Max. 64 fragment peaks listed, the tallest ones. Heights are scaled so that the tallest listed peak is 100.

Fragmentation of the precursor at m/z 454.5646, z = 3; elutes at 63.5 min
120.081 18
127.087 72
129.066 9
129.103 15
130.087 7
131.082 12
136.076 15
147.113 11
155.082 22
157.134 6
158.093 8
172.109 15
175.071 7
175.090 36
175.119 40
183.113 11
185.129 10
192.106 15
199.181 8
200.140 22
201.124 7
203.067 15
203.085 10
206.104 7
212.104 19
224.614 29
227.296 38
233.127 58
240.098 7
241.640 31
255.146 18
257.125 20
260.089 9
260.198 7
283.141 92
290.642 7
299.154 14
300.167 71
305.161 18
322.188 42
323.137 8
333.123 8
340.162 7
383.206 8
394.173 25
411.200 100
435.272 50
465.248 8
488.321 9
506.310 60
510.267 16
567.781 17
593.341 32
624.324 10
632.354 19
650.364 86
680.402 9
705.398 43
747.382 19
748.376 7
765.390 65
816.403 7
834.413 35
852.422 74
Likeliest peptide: (+26)-AGQQVSDGSALFR (probable, 85%); none of these (unlikely, 15%)
Mods: an acetaldehyde adduct on the N-terminus
Theoretical neutral mass: 1360.6735 Da
Precursor mass error: -1.1 ppm
Share of listed intensity explained: 62%
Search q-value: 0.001
Measured neutral mass: 1360.672 Da
Order not shown by the fragments: A1-G2
Annotated peaks:
F immonium: 120.081
a2: 127.087
b2: 155.082
int(AL-CO): 157.134
y1-NH3: 158.093
int(SD-CO): 175.071
y1: 175.119
int(AL): 185.129
int(SD): 203.067
a3: 255.146
int(QQ): 257.125
int(SDG): 260.089
b3: 283.141
y2-NH3: 305.161
y2: 322.188
a4: 383.206
b4-NH3: 394.173
b4: 411.200
y3: 435.272
y4: 506.310
b5: 510.267
y5: 593.341
y6-H2O: 632.354
y6: 650.364
y7-H2O: 747.382
y7: 765.390
y8-H2O: 834.413
y8: 852.422

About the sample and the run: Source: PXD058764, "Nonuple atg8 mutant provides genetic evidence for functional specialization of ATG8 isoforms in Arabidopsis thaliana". The origin of the sample is Arabidopsis thaliana. Proteolysis: trypsin. The spectra come from Orbitrap Exploris 480, and fragmentation was by HCD.